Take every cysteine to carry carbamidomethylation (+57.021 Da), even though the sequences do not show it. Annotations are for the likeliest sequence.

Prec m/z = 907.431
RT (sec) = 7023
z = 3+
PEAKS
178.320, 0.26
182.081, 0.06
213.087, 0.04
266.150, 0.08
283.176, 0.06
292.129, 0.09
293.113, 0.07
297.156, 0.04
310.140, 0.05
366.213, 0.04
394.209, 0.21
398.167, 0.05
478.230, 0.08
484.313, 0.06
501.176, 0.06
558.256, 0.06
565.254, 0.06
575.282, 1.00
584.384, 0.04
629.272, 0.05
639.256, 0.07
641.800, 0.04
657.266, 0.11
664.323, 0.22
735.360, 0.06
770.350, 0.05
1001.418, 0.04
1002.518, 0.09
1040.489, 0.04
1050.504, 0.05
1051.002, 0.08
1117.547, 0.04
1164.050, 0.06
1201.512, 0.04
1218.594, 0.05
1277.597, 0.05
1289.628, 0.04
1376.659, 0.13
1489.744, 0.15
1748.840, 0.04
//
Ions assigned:
ion	m/z
y1 +Y	182.081
y2 +Q	310.140
y4 +PA	478.230
y5 +P	575.282
b5	501.176
b7 +GV	657.266
b8 +I	770.350
b13	1201.512
y2-H2O	292.129
y2-NH3	293.113
y5-NH3	558.256
b7-H2O	639.256
a7	629.272
internal PD	213.087
internal PPA	266.150
internal PAQ	297.156
internal PPAQ	394.209
internal PCHGL	565.254
internal PCHGLV	664.323
Best match: GPDACGVISATDGPLAPCHGLVPPAQY
Posterior probability: 90%
Formula: C118H182N32O38S2
Bond coverage: 8 of 26
Source protein: IgGFc-binding protein (FCGBP, Q9Y6R7)
Protein's organism: Homo sapiens
Neutral mass: 2719.271 Da
Peptide ends: one end was not made by the enzyme
Order not fixed by the main ion series: G1-C5, G6-V7, S9-G13, P14-V22, P24-A25

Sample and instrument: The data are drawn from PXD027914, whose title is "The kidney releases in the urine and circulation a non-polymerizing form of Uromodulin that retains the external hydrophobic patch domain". The specimen is from Homo sapiens. Conditions of this sample: method: Orbitrap Fusion Lumos, chymotrypsin digest, EThcD. Digested with chymotrypsin. The data were collected using HCD fragmentation.